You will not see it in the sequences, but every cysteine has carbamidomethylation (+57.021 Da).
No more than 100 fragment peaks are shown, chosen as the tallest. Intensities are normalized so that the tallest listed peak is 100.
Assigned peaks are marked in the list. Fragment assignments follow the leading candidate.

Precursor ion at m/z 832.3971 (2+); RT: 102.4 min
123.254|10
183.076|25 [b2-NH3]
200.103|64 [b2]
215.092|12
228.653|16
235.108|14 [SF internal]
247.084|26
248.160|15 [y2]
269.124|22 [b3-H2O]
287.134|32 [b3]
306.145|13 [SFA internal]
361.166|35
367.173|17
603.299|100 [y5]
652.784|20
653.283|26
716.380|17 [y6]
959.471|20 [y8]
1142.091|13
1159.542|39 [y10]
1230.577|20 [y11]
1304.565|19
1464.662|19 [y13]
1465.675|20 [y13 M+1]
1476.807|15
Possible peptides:
1) AQSFAAENELPEETK: 99%
PTMs: none
Molecular formula: C71H110N18O28
Calculated monoisotopic mass: 1662.7737 Da
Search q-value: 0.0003
Protein's organism: Physcomitrium patens
Stretches of unproven order: A1-Q2, A6-E7, N8-E9, P11-E13, T14-K15

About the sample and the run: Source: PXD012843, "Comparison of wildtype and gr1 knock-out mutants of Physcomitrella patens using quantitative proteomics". Sample species: Physcomitrium patens. Experimental condition: material: protonema; treatment: high light; time: 1 h; mixed genotypes: wild type background (plastid roGFP2 sensor line) and gr1 knockout. Digestion was done with trypsin. Precursors were fragmented using HCD; instrument: Q Exactive.